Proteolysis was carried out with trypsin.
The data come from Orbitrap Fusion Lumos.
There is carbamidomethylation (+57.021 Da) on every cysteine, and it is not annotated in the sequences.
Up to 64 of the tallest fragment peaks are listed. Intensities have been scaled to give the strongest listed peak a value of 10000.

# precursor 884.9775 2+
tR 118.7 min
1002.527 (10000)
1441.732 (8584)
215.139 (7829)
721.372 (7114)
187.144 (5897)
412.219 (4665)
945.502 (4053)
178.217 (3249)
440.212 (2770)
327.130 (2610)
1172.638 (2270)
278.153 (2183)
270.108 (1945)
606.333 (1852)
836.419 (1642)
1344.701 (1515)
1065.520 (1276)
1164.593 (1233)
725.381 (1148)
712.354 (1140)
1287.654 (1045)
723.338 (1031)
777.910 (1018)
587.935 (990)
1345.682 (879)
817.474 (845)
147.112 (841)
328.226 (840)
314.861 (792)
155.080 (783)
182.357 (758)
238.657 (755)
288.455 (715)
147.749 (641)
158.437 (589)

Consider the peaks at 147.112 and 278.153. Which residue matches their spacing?
Gap of 131.041 observed, consistent with residue mass 131.040 for methionine (M).

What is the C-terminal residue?
Lysine, K.

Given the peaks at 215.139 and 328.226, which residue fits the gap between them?
A residue mass of 113.084, that of leucine or isoleucine (L/I), matches the observed gap of 113.087.

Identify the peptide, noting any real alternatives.
TLIPGDGIGPEISAAVMK
Chance of being right: 0.99
Also possible: none

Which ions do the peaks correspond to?
147.112 y1, 278.153 y2, 606.333 y6, 945.502 y9, 1002.527 y10, 1172.638 y12, 1287.654 y13, 1344.701 y14, 1441.732 y15, 721.372 y15^2+, 777.910 y16^2+, 215.139 b2, 328.226 b3, 712.354 y15-H2O^2+, 187.144 a2, 155.080 PG internal, 270.108 PGD internal, 327.130 PGDG internal, 440.212 PGDGI internal